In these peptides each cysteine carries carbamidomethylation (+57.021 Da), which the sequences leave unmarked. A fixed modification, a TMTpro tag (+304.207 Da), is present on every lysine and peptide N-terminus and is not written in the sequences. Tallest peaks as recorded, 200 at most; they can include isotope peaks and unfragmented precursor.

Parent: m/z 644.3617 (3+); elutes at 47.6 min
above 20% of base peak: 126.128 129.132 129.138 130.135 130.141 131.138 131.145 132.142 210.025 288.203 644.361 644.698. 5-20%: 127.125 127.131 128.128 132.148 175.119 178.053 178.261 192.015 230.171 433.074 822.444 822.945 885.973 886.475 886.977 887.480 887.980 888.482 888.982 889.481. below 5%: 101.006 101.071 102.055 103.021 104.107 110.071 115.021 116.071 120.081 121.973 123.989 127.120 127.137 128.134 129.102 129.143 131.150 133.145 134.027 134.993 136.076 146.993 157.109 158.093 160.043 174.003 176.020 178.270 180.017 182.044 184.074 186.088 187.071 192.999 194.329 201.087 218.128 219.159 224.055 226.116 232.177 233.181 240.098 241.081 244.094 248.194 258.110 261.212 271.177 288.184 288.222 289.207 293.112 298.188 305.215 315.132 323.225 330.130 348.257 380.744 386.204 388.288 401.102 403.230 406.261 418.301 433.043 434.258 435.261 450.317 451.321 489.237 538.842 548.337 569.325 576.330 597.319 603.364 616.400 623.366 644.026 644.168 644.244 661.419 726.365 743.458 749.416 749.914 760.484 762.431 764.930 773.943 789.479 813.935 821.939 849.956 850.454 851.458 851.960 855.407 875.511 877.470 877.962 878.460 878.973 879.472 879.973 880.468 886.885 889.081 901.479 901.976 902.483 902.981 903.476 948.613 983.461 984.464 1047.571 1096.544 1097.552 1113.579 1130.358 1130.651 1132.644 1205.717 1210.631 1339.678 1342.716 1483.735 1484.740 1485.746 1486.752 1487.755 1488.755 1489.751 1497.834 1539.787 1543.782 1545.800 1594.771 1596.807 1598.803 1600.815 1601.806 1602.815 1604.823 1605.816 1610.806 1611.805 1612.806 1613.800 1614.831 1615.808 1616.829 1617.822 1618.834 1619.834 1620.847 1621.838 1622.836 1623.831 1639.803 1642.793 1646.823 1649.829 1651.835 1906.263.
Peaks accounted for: 175.119 y1, 288.203 y2, 403.230 y3, 948.613 y5, 538.842 y6^2, 1205.717 y7, 603.364 y7^2, 1497.834 y9, 749.416 y9^2, 434.258 b1, 597.319 b2, 726.365 b3, 855.407 b4, 983.461 b5, 1096.544 b6, 764.930 b7^2, 822.444 b8^2, 157.109 y1-18, 158.093 y1-17, 271.177 y2-17, 386.204 y3-17, 813.935 b8-17^2, 406.261 a1, 569.325 a2, 644.361 precursor^3, 661.419 internal-IKD, 789.479 internal-QIKD, 101.071 imm Q, 102.055 imm E, 136.076 imm Y, 305.215 intact tag, 126.128 reporter ion, 127.120 reporter ion, 127.125 reporter ion, 127.131 reporter ion, 127.137 reporter ion, 128.128 reporter ion, 128.134 reporter ion, 129.132 reporter ion, 129.138 reporter ion, 129.143 reporter ion, 130.135 reporter ion, 130.141 reporter ion, 131.138 reporter ion, 131.145 reporter ion, 131.150 reporter ion, 132.142 reporter ion, 132.148 reporter ion, 133.145 reporter ion, 289.207 y2 iso1, 435.261 b1 iso1, 644.698 precursor^3 iso1, 749.914 y9^2 iso1, 822.945 b8^2 iso1, 984.464 b5 iso1, 1097.552 b6 iso1
Best match: EYEEQIKDLR
Est. probability: 99%
Modified residues: only the fixed ones | Chemical formula: C73[13C]14H141N17[15N]4O27 | Calculated monoisotopic mass: 1930.0657 Da | Precursor mass error: -1.3 ppm | Intensity explained: 53% | From protein: GTPase IMAP family member 4 (Gimap4, Q99JY3) | Order not shown by the fragments: none

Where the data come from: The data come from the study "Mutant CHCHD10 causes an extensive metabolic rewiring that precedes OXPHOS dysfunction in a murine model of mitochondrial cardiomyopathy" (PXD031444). The sample originates from Mus musculus. The protease used was trypsin. The spectra come from Orbitrap Fusion Lumos, and fragmentation was by HCD.